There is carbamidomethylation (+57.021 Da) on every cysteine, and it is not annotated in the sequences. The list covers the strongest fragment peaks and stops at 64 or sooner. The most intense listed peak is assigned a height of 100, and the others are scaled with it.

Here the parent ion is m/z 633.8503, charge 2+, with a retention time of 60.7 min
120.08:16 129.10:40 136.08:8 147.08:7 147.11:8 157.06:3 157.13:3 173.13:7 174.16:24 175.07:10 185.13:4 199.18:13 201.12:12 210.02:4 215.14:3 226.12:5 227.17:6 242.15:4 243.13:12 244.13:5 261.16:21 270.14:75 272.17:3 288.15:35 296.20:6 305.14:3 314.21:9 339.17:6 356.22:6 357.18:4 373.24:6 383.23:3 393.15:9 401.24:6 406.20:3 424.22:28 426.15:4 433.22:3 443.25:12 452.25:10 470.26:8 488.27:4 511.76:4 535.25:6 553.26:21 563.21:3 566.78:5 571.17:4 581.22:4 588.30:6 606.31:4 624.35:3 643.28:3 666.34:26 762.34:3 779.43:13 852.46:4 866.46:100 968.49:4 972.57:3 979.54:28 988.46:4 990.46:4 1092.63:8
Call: SSLISIIEYNK
Estimated confidence: 0.99
Mods: none; Chemical formula: C57H95N13O19; Calculated mass: 1265.6867 Da; Precursor error: -0.5 ppm; Matched intensity: 77%; Measured neutral mass: 1265.686 Da
Assigned peaks:
120.08 16 ?
129.10 40 y1-H2O
136.08 8 imm. Y
147.08 7 a2
147.11 8 y1
157.06 3 b2-H2O
157.13 3 ?
173.13 7 internal SL-CO
174.16 24 ?
175.07 10 b2
185.13 4 ?
199.18 13 internal LI-CO
201.12 12 internal SL
210.02 4 ?
215.14 3 internal IE-CO
226.12 5 ?
227.17 6 internal LI
242.15 4 ?
243.13 12 internal IE
244.13 5 y2-NH3
261.16 21 y2
270.14 75 b3-H2O
272.17 3 ?
288.15 35 b3
296.20 6 internal SLI-H2O
305.14 3 ?
314.21 9 internal SLI
339.17 6 ?
356.22 6 internal IIE
357.18 4 ?
373.24 6 a4
383.23 3 b4-H2O
393.15 9 ?
401.24 6 b4
406.20 3 internal IEY
424.22 28 y3
426.15 4 ?
433.22 3 ?
443.25 12 internal SIIE
452.25 10 ?
470.26 8 b5-H2O
488.27 4 b5
511.76 4 ?
535.25 6 y4-H2O
553.26 21 y4
563.21 3 ?
566.78 5 ?
571.17 4 ?
581.22 4 ?
588.30 6 ?
606.31 4 ?
624.35 3 ?
643.28 3 ?
666.34 26 y5
762.34 3 ?
779.43 13 y6
852.46 4 ?
866.46 100 y7
968.49 4 ?
972.57 3 ?
979.54 28 y8
988.46 4 ?
990.46 4 ?
1092.63 8 y9

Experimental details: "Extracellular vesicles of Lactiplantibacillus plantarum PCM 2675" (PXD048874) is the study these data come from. Conditions of this sample: organism: Lactiplantibacillus plantarum; strain: PCM 2675; material: extracellular vesicles; medium: MRS agar. The protein sample was treated with trypsin for digestion. The spectra were recorded on Q Exactive HF.